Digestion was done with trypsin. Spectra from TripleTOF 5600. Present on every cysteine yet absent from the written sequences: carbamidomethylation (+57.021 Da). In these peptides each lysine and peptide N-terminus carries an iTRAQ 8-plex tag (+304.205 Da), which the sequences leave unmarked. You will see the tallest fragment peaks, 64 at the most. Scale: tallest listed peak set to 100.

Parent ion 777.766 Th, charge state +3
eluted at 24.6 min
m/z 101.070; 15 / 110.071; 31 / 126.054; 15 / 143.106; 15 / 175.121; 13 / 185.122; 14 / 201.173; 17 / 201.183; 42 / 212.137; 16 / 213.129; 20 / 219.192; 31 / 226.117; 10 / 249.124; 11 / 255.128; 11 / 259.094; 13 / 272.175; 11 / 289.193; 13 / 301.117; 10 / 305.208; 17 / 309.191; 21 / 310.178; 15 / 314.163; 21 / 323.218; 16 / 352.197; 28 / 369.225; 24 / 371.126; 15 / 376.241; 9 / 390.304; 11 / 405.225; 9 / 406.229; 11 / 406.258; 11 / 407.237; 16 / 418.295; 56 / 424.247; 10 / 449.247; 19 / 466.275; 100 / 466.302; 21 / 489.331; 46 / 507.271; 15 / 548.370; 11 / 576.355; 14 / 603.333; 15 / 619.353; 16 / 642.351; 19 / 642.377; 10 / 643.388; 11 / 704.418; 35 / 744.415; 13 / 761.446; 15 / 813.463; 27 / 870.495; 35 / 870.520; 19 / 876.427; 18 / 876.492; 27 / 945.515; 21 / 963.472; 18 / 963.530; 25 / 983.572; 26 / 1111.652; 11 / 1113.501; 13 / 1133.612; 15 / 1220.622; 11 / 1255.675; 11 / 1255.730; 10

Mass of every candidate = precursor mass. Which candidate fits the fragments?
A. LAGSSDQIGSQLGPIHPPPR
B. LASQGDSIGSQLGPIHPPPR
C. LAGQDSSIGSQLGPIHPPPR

Answer: B
Matched b and y ions stand at 15 for A, 18 for B and 15 for C.

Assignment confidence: near certain
Peak annotations: 466.275: y4, 418.295: b1, 489.331: b2, 704.418: b4, 870.495: y8, 110.071: immonium H, 352.197: y3-NH3, 813.463: y7, 983.572: y9, 369.225: y3, 449.247: y4-NH3, 619.353: y12-H2O²⁺, 407.237: y7²⁺, 761.446: b5, 603.333: y5, 1133.612: b9, 101.070: immonium Q, 576.355: b3, 744.415: b5-NH3, 175.121: y1, 390.304: a1, 548.370: a3, 272.175: y2, 1111.652: y10, 1220.622: b10, 1255.675: y12, 405.225: internal GPIH